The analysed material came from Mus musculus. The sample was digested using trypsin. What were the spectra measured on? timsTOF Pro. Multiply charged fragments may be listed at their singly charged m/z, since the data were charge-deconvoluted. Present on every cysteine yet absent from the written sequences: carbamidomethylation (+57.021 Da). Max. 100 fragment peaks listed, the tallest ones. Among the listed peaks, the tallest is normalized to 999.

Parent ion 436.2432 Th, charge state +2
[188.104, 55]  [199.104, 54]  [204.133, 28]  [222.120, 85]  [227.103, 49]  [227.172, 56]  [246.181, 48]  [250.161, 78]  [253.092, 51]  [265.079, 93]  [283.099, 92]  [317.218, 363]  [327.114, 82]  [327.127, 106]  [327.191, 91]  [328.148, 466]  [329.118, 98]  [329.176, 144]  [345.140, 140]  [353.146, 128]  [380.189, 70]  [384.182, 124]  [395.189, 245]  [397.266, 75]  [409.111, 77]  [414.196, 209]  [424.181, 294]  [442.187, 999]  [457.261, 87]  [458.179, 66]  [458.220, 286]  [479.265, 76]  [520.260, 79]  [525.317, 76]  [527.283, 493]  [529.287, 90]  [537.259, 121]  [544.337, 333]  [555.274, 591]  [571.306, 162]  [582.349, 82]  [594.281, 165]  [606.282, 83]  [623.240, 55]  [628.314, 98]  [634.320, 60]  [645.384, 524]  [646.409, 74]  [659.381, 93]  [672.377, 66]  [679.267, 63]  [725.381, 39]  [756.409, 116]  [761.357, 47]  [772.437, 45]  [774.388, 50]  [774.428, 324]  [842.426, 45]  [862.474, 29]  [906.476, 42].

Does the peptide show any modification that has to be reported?
No, nothing to report.

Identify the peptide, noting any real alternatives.
1. PETNILGK	99%

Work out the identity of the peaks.
204.133 y2, 317.218 y3, 544.337 y5, 645.384 y6, 774.428 y7, 227.103 b2, 328.148 b3, 442.187 b4, 555.274 b5, 725.381 b7, 756.409 y7-H2O, 424.181 b4-H2O, 537.259 b5-H2O, 199.104 a2, 414.196 a4, 227.172 int(IL), 327.127 int(ETN-H2O), 345.140 int(ETN), 458.220 int(ETNI)

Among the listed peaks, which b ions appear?
b2, b3, b4, b5 and b7.